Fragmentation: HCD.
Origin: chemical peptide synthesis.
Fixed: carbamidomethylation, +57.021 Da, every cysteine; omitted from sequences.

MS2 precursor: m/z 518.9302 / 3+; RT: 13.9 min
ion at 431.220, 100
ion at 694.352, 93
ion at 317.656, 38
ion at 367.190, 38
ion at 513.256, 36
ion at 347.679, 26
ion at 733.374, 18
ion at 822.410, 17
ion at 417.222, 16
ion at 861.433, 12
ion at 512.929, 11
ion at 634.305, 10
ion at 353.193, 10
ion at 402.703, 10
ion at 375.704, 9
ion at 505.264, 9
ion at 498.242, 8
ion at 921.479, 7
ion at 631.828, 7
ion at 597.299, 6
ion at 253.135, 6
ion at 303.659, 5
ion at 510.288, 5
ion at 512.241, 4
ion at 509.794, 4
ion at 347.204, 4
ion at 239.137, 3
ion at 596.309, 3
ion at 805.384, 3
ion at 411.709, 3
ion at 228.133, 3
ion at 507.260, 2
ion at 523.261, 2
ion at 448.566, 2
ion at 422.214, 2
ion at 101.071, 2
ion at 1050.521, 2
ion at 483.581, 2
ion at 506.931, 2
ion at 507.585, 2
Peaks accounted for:
ion	m/z
imm. Q	101.071
int(VQ)	228.133
b4^2	253.135
b5^2	317.656
y3	347.204
y6^2	347.679
b6^2	367.190
y7-18^2	402.703
y7^2	411.709
b7-18^2	422.214
b7^2	431.220
b4	505.264
precursor-18^3	512.929
precursor-17^3	513.256
b9^2	523.261
y5	597.299
b5	634.305
y6	694.352
b6	733.374
y7-17	805.384
y7	822.410
b7	861.433
y8	921.479
y9	1050.521
Candidate: RNPHEVQPSYATR - 99%
PTMs: none
Formula: C66H103N23O21
Theoretical neutral mass: 1553.7699 Da
Precursor error: -0.7 ppm
Explained intensity: 85%
Precursor neutral mass: 1553.769 Da